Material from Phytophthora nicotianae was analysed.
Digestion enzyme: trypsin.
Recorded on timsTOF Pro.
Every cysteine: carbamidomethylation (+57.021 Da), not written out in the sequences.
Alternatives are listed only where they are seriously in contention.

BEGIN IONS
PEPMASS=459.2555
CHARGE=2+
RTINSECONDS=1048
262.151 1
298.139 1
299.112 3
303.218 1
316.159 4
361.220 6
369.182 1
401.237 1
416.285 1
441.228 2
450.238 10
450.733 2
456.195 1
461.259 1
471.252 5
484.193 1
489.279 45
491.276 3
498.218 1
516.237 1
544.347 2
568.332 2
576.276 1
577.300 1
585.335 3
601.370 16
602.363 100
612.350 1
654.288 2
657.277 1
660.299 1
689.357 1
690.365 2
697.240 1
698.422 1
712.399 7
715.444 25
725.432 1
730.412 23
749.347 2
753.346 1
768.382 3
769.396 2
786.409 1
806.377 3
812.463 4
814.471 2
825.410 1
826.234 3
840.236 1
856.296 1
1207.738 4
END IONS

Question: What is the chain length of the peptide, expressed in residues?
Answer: The peptide has 8 residues.

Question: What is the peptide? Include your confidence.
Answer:
  DSIIQVSR [99%]

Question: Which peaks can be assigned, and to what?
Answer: y2 = 262.151 | b3-18 = 298.139 | y3 = 361.220 | y4 = 489.279 | y5-17 = 585.335 | y5 = 602.363 | y6-17 = 698.422 | y6 = 715.444

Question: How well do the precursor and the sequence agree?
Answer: The error is -1.5 ppm relative to the theoretical m/z of 459.2562.

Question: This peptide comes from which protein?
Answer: Twitchin (AM587_10015214, A0A0W8D3X8), residues 1004 to 1011; the same sequence is also encoded elsewhere (other genes: 1).